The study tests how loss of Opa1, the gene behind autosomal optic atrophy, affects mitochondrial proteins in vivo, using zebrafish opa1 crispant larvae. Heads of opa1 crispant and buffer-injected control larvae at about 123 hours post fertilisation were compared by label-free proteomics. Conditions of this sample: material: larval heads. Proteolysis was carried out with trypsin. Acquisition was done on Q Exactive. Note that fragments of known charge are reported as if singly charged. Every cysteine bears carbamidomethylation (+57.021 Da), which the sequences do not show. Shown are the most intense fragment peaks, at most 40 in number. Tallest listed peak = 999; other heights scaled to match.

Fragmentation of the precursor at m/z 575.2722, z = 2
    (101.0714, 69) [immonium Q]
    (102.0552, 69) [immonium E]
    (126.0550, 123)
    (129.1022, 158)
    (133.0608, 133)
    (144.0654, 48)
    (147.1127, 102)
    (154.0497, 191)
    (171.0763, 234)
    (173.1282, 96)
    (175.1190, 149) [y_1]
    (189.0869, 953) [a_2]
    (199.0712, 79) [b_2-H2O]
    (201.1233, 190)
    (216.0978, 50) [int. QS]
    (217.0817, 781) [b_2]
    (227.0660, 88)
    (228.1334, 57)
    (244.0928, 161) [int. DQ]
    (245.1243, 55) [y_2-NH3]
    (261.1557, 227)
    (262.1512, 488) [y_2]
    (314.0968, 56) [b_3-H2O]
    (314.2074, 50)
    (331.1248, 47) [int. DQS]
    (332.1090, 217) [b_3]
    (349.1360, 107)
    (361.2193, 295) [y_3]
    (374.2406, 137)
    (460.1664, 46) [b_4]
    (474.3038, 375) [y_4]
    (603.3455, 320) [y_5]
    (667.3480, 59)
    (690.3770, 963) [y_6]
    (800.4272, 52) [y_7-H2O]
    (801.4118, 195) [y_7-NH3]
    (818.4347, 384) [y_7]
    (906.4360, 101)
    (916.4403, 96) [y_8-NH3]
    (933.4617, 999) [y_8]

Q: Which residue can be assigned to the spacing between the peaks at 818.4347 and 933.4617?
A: The gap is 115.0270, which matches aspartate (D), residue mass 115.0269.

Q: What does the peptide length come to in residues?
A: Residue count: 10.

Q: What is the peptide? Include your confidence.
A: SEDQSELVSR
P(correct): 0.99

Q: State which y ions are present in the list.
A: y1, y2, y3, y4, y5, y6, y7 and y8.

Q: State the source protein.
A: Eukaryotic translation elongation factor 1 delta a (Guanine nucleotide exchange protein) isoform X1 (eef1da, A0A8M6Z1P2), residues 263 to 272.

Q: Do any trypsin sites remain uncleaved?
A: No, none.

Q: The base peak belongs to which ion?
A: m/z 933.4617 is labelled y_8, which refers to the last 8 residues (DQSELVSR), charge 1+.